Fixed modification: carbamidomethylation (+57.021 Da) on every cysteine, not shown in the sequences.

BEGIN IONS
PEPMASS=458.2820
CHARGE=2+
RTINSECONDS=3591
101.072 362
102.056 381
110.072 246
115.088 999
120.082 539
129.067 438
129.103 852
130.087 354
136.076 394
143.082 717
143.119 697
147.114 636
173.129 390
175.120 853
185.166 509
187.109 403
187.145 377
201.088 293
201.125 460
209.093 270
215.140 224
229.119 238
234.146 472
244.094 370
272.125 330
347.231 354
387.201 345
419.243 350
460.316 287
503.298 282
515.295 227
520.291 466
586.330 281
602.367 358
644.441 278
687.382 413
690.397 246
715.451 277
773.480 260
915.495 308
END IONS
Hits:
#1 AAEALLLSK 99%
Error: +6.3 ppm; Bonds covered: 6 of 8; Source protein: 3,2-trans-enoyl-CoA isomerase (CAALFM_CR08670CA, Q5A320); Position in protein: 161-169; Neutral mass: 914.549 Da
Fragment matches:
* 102.06 = imm E
* 115.09 = a2
* 129.10 = y1-18
* 130.09 = y1-17
* 143.08 = b2
* 147.11 = y1
* 234.15 = y2
* 272.13 = b3
* 347.23 = y3
* 460.32 = y4
* 644.44 = y6
* 773.48 = y7
Looks chimeric with: AGDVLDLTAKPDR, 3+, precursor 457.58. Ions: b2 129.07, y1 175.12, b3 244.09, y3 387.20, y4 515.30, y5 586.33, y6 687.38, y8 915.50

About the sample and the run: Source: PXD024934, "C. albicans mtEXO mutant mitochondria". In terms of species, the sample is from Candida albicans. Sample details: material: isolated mitochondria; extract: FASP trypsin digest. Digestion was done with trypsin. These are HCD spectra acquired on LTQ Orbitrap Elite.